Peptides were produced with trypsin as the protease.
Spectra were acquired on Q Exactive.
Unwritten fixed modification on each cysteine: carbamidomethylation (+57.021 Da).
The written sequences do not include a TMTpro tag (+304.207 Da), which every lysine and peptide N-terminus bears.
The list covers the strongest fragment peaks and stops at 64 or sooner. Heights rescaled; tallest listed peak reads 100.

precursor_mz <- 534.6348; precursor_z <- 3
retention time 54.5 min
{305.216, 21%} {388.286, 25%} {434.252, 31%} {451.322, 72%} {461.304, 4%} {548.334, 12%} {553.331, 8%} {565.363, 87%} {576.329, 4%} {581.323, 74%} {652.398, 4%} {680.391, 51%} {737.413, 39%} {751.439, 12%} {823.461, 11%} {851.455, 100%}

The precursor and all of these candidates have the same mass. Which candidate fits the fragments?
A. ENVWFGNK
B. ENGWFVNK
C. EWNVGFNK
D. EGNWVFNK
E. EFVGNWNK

Candidate E.

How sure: secure
Fragment matches: 451.322: y1 +K, 565.363: y2 +N, 751.439: y3 +W, 434.252: b1 +E, 581.323: b2 +F, 680.391: b3 +V, 737.413: b4 +G, 851.455: b5 +N, 548.334: y2-NH3, 553.331: a2, 652.398: a3, 823.461: a5, 305.216: whole tag